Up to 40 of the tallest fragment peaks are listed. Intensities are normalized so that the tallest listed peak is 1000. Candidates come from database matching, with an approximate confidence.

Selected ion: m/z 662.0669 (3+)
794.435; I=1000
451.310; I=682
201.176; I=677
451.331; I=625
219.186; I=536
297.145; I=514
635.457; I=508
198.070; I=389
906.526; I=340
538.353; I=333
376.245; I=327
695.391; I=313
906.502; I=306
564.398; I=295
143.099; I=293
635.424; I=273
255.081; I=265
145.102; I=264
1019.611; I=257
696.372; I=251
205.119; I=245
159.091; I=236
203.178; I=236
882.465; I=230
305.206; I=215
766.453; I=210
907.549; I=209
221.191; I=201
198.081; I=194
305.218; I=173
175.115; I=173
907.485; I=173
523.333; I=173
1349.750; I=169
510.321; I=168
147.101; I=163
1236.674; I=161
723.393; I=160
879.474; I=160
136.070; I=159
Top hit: [iTRAQ8plex]-AFDGVLQSNIALK[iTRAQ8plex] [99%]
Formula: C76[13C]14H150N22[15N]2O25
Theoretical neutral mass: 1983.1614 Da
Share of listed intensity explained: 21%
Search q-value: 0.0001
Observed mass: 1983.179 Da
Residues whose order the peaks leave open: F2-V5, L6-N9
Labelled peaks: 451.310 (y1), 564.398 (y2), 376.245 (b1), 794.435 (b5), 1236.674 (b9), 1349.750 (b10)

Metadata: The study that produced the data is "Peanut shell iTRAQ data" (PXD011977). Organism: Arachis hypogaea. Sample conditions: run type: fraction series; material: shell; extract: high-pH reversed-phase peptide fraction; itraq channels: mixed treatment conditions. Enzyme: trypsin. The spectra were recorded on TripleTOF 5600.